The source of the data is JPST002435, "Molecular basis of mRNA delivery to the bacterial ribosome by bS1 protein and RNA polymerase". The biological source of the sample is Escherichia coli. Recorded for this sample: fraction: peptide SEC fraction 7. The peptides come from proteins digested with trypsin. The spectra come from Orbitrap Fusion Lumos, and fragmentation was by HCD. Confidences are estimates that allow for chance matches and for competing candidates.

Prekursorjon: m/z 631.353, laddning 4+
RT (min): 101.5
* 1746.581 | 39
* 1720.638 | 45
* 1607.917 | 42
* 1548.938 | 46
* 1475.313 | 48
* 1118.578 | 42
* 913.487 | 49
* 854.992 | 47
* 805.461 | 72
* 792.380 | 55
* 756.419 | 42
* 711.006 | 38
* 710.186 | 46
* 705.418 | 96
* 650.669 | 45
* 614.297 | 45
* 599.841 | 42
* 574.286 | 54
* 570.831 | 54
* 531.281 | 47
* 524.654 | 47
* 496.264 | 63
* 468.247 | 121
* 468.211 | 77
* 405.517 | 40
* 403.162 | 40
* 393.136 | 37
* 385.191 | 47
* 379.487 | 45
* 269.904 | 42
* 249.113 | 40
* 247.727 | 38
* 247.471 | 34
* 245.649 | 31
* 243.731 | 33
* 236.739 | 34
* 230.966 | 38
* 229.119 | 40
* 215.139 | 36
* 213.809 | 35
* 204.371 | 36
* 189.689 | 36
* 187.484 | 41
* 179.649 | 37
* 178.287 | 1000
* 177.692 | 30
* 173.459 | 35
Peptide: VGEVANLMVEAGLVVLTAFISPHR - probable
Mods: none
Molecular formula: C114H188N30O32S
Share of listed intensity explained: 14%
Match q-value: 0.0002
Protein match: Adenylyl-sulfate kinase (cysC, P0A6J2)
Residues: 89-112
Protein's organism: Escherichia coli
Observed mass: 2521.383 Da
Order taken from the database: V1-M8, E10-A11, G12-V14, V15-A18, F19-I20, S21-R24
Identified fragments:
m/z 496.264: y4
m/z 570.831: y10++
m/z 705.418: y13++
m/z 756.419: y6
m/z 805.461: y15++
m/z 854.992: y16++
m/z 913.487: b9